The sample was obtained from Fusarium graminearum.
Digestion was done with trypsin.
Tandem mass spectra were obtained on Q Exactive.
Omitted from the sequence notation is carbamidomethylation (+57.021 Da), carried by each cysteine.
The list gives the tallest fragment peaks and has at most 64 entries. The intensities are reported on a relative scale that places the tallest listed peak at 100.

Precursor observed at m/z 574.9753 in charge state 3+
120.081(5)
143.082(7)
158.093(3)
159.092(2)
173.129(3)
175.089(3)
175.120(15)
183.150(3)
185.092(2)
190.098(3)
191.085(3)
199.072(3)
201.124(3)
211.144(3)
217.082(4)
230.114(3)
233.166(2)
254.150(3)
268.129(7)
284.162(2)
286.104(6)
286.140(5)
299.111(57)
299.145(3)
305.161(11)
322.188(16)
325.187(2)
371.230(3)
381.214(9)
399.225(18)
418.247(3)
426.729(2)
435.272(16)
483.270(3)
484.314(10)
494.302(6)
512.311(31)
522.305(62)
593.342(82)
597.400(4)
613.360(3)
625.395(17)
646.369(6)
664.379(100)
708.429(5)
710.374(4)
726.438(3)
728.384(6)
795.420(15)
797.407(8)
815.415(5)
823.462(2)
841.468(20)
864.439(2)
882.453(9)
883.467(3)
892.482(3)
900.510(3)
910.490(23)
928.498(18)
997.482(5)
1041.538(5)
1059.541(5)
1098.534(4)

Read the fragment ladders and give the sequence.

Taking the precursor at m/z 574.9753 with its charge of 3+, we get a neutral mass of 1721.904 Da.

y series read C-terminus first; origin at water plus a proton (19.018):
y1 175.120: +156.102 = R
y2 322.188: +147.068 = F
y3 435.272: +113.084 = L/I
y4 522.305: +87.033 = S
y5 593.342: +71.037 = A
y6 664.379: +71.037 = A
y7 795.420: +131.041 = M
y8 882.453: +87.033 = S
y9 997.482: +115.029 = D
y10 1098.534: +101.052 = T
Delta (MH+ - last y): 624.38 = an unread stretch

b ladder, read from the N-terminal end, beginning with a proton (1.007):
b2 211.144: +210.137 = possibly L/I + P (order not shown)
b4 399.225: +188.081 = possibly G + M, or S + T (order not shown)
b5 512.311: +113.086 = L/I
b6 625.395: +113.084 = L/I
b7 726.438: +101.043 = T
b8 841.468: +115.030 = D
b9 928.498: +87.030 = S
b10 1059.541: +131.043 = M

So far the sequence reads [210.137 Da][188.081 Da]LLTDSMAASLFR, with masses in place of the unread parts. L is written for L/I.

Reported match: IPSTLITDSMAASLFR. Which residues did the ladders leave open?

- IP: calculated 210.137, observed 210.137
- ST: calculated 188.080, observed 188.081
The whole peptide comes to 1721.902 Da, against 1721.904 measured.

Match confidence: firm
Peak labels: 120.08 immonium F | 143.08 int(AA) | 158.09 y1-NH3 | 173.13 int(SL-CO) | 175.12 y1 | 183.15 a2 | 185.09 int(PS) | 199.07 int(TD-H2O) | 201.12 int(SL) | 211.14 b2 | 217.08 int(TD) | 230.11 int(AAS) | 268.13 int(PST-H2O) | 286.14 int(PST) | 305.16 y2-NH3 | 322.19 y2 | 371.23 a4 | 381.21 b4-H2O | 399.23 b4 | 418.25 y3-NH3 | 435.27 y3 | 484.31 a5 | 494.30 b5-H2O | 512.31 b5 | 522.31 y4 | 593.34 y5 | 597.40 a6 | 613.36 int(PSTLIT) | 625.40 b6 | 646.37 y6-H2O | 664.38 y6 | 708.43 b7-H2O | 726.44 b7 | 795.42 y7 | 823.46 b8-H2O | 841.47 b8 | 864.44 y8-H2O | 882.45 y8 | 900.51 a9 | 910.49 b9-H2O | 928.50 b9 | 997.48 y9 | 1041.54 b10-H2O | 1059.54 b10 | 1098.53 y10